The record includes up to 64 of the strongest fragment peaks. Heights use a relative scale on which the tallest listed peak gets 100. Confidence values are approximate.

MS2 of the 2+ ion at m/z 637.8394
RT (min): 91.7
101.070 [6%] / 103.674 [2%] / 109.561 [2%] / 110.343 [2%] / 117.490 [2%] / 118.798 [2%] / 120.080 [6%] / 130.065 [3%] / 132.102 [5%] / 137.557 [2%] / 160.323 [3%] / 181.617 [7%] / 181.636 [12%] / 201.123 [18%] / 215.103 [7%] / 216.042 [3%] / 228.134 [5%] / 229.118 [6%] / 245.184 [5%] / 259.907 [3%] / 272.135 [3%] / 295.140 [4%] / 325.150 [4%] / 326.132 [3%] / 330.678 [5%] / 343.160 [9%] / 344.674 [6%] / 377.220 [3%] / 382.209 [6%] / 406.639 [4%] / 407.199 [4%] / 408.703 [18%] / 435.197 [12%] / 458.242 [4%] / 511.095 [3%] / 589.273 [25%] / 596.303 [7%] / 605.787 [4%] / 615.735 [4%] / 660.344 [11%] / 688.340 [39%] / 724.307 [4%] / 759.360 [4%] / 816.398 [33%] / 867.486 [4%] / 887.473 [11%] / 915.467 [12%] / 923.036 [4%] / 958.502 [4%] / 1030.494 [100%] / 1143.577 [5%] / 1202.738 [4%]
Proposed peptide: DRYPGVQVDIL 99%
Modified residues: none; Calculated mass: 1273.6667 Da; Precursor mass error: -1.9 ppm; Explained intensity: 78%; Backbone bonds with an ion: 8 of 10; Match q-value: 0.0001; Specificity: one end was not made by the enzyme
Assignments: 132.10 -> y1+, 245.18 -> y2+, 272.14 -> b2+, 435.20 -> b3+, 589.27 -> b5+, 295.14 -> b5++, 688.34 -> b6+, 344.67 -> b6++, 816.40 -> b7+, 408.70 -> b7++, 915.47 -> b8+, 458.24 -> b8++, 1030.49 -> b9+, 1143.58 -> b10+, 407.20 -> a3+, 660.34 -> a6+, 887.47 -> a8+, 201.12 -> internal DI-CO, 215.10 -> internal VD, 228.13 -> internal VQ, 229.12 -> internal DI, 343.16 -> internal QVD, 382.21 -> internal PGVQ, 596.30 -> internal PGVQVD, 101.07 -> imm Q

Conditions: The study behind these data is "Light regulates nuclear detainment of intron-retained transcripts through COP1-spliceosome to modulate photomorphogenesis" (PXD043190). Species: Arabidopsis thaliana. Sample conditions: genotype: DCS1 overexpression (YFP tag); treatment: immunoprecipitation bait DCS1 (YFP tag). Digested with trypsin. MS/MS on Orbitrap Fusion, fragmentation by HCD.